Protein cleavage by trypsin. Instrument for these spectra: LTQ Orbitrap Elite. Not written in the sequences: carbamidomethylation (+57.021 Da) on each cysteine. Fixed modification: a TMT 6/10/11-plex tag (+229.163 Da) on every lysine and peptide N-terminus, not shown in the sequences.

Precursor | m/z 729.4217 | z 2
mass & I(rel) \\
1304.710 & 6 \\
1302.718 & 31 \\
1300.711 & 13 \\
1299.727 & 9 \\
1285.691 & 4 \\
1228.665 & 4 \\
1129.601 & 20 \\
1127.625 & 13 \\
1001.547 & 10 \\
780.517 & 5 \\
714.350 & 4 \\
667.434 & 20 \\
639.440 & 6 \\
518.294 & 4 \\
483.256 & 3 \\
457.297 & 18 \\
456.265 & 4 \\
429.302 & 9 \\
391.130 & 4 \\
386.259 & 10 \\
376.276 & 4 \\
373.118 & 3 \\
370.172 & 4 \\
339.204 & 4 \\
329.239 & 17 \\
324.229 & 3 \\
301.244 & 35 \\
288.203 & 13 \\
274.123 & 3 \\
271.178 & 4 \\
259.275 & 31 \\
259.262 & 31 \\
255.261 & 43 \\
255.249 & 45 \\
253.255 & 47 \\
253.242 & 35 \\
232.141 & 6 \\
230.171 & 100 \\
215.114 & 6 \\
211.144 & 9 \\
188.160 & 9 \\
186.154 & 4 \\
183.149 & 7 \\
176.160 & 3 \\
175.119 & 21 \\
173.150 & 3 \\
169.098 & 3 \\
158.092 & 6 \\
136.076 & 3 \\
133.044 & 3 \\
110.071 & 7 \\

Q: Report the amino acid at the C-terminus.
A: R, arginine.

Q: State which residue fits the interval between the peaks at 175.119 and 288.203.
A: gap=113.084; residue=leucine or isoleucine (L/I); residue mass=113.084

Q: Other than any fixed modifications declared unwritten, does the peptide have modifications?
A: None.

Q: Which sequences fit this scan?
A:
1. VGAPLICTELR: 99%

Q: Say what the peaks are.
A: 133.044 (imm C(cam)), 158.092 (y(1)-NH3), 175.119 (y(1)), 230.171 (cleaved tag), 271.178 (y(2)-NH3), 288.203 (y(2)), 301.244 (a(1)), 324.229 (int PLI), 329.239 (b(1)), 339.204 (int GAPL), 373.118 (int CTE-H2O), 386.259 (b(2)), 391.130 (int CTE), 429.302 (a(3)), 457.297 (b(3)), 518.294 (y(4)), 639.440 (a(5)), 667.434 (b(5)), 714.350 (int PLICTE), 780.517 (b(6)), 1001.547 (y(8)), 1129.601 (y(10))

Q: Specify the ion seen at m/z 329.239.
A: Ion b(1) is the peak at m/z 329.239: the first residue (V), charge 1+.

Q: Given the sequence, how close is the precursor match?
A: m/z calculated: 729.4210. Resulting error: +0.9 ppm.

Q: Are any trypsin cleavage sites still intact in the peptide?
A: Zero missed sites.